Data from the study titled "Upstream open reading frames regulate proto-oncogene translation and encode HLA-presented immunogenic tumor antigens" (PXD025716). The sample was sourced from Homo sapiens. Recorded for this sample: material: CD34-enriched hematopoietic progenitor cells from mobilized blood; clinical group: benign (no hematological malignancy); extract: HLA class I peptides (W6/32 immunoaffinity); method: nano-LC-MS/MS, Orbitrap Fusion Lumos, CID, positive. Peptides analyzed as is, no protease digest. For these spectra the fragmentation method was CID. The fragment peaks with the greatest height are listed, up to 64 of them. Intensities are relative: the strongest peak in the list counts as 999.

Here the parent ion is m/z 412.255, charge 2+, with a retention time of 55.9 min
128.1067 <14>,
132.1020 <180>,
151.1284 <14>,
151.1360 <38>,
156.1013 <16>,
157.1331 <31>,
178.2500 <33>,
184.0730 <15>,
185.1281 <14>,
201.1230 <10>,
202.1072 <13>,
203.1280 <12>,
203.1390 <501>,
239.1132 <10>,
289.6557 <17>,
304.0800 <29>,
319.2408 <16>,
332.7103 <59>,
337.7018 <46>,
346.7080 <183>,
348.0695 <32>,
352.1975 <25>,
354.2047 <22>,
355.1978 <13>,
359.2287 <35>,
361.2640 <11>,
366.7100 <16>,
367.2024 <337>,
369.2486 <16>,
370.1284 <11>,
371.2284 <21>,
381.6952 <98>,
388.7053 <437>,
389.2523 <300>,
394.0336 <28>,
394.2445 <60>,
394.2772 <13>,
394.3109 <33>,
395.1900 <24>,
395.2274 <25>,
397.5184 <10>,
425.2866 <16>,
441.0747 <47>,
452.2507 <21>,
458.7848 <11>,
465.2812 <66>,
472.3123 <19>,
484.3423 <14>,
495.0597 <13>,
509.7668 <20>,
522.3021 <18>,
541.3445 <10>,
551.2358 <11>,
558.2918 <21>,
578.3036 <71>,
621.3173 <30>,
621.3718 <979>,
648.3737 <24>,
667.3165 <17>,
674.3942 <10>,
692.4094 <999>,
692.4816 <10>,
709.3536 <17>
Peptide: THLLGVAL
Reliability: 99%
Formula: C38H66N10O10
Theoretical neutral mass: 822.4963 Da
Bonds covered: 6 of 7
From protein: Condensin complex subunit 1 (NCAPD2, Q15021)
Residues: 224-231
Organism: Homo sapiens
Measured neutral mass: 822.495 Da
Stretches of unproven order: T1-H2
Peak assignments: 132.1020 = y(1)+, 185.1281 = y(2)-H2O+, 203.1390 = y(2)+, 239.1132 = b(2)+, 337.7018 = b(7)-H2O++, 346.7080 = b(7)++, 352.1975 = b(3)+, 359.2287 = y(4)+, 465.2812 = b(4)+, 472.3123 = y(5)+, 522.3021 = b(5)+, 621.3718 = b(6)+, 674.3942 = b(7)-H2O+, 692.4094 = b(7)+